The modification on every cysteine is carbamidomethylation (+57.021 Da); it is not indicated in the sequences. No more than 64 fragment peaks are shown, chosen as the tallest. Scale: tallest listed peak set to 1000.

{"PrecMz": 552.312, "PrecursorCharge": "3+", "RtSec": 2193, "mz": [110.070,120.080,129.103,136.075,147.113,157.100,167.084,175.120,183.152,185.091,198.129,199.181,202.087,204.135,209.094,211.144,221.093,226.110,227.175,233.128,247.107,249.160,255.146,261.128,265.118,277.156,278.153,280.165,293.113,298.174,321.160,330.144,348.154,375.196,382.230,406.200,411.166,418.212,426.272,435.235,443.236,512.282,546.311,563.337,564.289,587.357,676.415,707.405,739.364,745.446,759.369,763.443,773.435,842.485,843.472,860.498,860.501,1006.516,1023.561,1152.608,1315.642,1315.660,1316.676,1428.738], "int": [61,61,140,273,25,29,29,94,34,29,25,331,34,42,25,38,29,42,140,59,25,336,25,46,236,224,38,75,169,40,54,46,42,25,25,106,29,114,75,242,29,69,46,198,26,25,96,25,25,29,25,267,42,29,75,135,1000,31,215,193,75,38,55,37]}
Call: IIIYEYPSLKPYR (prob. 99%)
Calculated mass: 1653.9130 Da
Explained intensity: 65%
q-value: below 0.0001
Protein: Cilia- and flagella-associated protein 44 (CFAP44, G1T030)
Protein's organism: Oryctolagus cuniculus
Measured neutral mass: 1653.914 Da
Order not fixed by the main ion series: P11-Y12
Ions assigned: 136.075 = imm Y, 175.120 = y1, 185.091 = internal PS, 199.181 = a2, 227.175 = b2, 249.160 = internal IY-CO, 265.118 = internal YE-CO, 277.156 = internal IY, 280.165 = internal PSL-H2O, 293.113 = internal YE, 298.174 = internal PSL, 321.160 = y2-NH3, 330.144 = internal YPS-H2O, 348.154 = internal YPS, 382.230 = y6^2, 406.200 = internal IYE, 418.212 = y3-NH3, 426.272 = internal PSLK, 435.235 = y3, 512.282 = y8^2, 546.311 = prec-H2O^3, 563.337 = y4, 676.415 = y5, 745.446 = y6-H2O, 763.443 = y6, 842.485 = y7-H2O, 843.472 = y7-NH3, 860.498 = y7, 1023.561 = y8, 1152.608 = y9, 1315.660 = y10, 1428.738 = y11

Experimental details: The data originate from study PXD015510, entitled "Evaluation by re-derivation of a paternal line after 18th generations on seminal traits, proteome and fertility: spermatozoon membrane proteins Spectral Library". The sample comes from Oryctolagus cuniculus cuniculus. The protein sample was treated with trypsin for digestion. Mass spectrometer used: TripleTOF 5600.